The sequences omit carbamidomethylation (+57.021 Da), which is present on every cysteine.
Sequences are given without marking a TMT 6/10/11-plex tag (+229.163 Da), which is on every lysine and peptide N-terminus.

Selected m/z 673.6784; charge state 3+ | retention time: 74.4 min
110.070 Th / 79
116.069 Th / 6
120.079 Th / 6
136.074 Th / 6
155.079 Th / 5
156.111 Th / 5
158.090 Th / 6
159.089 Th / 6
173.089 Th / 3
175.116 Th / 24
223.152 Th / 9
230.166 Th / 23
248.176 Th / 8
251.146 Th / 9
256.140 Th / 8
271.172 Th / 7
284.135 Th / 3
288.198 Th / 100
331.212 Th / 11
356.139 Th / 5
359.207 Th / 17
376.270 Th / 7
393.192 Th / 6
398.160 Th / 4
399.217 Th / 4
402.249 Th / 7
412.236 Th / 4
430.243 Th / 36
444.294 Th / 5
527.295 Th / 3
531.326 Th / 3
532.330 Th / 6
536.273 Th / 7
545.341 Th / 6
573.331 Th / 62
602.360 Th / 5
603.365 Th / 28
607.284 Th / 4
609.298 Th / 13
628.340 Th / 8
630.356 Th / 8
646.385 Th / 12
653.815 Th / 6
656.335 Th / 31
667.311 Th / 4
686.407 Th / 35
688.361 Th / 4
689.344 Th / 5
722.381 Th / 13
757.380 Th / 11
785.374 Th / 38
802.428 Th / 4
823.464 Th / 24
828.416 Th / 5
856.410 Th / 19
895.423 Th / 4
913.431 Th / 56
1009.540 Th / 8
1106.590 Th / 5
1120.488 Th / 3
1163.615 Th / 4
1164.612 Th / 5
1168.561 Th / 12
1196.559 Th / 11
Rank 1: EAPEEAGPWHLGIDLR [99%]
Modified residues: only the fixed ones | Monoisotopic mass: 2018.0424 Da | Intensity explained: 79% | Bond coverage: 13 of 15 | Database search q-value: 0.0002 | Precursor neutral mass: 2018.013 Da | Residues the ladder does not order: G12-D14
Identified fragments:
110.070 Th / 79 = imm H
116.069 Th / 6 = none
120.079 Th / 6 = none
136.074 Th / 6 = none
155.079 Th / 5 = int GP
156.111 Th / 5 = none
158.090 Th / 6 = y1-NH3
159.089 Th / 6 = imm W
173.089 Th / 3 = none
175.116 Th / 24 = y1
223.152 Th / 9 = int HL-CO
230.166 Th / 23 = cleaved tag
248.176 Th / 8 = none
251.146 Th / 9 = int HL
256.140 Th / 8 = int PW-CO
271.172 Th / 7 = y2-NH3
284.135 Th / 3 = int PW
288.198 Th / 100 = y2
331.212 Th / 11 = a1
356.139 Th / 5 = int PEE
359.207 Th / 17 = b1
376.270 Th / 7 = none
393.192 Th / 6 = none
398.160 Th / 4 = none
399.217 Th / 4 = int LGID
402.249 Th / 7 = a2
412.236 Th / 4 = y7^2
430.243 Th / 36 = b2
444.294 Th / 5 = none
527.295 Th / 3 = b3
531.326 Th / 3 = none
532.330 Th / 6 = none
536.273 Th / 7 = none
545.341 Th / 6 = none
573.331 Th / 62 = y5
602.360 Th / 5 = none
603.365 Th / 28 = none
607.284 Th / 4 = none
609.298 Th / 13 = none
628.340 Th / 8 = a4
630.356 Th / 8 = none
646.385 Th / 12 = none
653.815 Th / 6 = none
656.335 Th / 31 = b4
667.311 Th / 4 = b10^2
686.407 Th / 35 = y6
688.361 Th / 4 = none
689.344 Th / 5 = none
722.381 Th / 13 = none
757.380 Th / 11 = a5
785.374 Th / 38 = b5
802.428 Th / 4 = none
823.464 Th / 24 = y7
828.416 Th / 5 = a6
856.410 Th / 19 = b6
895.423 Th / 4 = b7-H2O
913.431 Th / 56 = b7
1009.540 Th / 8 = y8
1106.590 Th / 5 = y9
1120.488 Th / 3 = none
1163.615 Th / 4 = y10
1164.612 Th / 5 = y10 M+1
1168.561 Th / 12 = a9
1196.559 Th / 11 = b9

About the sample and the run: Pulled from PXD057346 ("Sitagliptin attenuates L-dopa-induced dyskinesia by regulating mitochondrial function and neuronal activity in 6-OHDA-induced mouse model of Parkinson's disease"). Organism of origin: Mus musculus. Experimental condition: run type: fraction series; material: striatum; mixed conditions: vehicle + L-dopa and sitagliptin + L-dopa; fraction: fraction 11. Protease for the digest: trypsin. Precursors were fragmented using HCD; instrument: Orbitrap Exploris 240.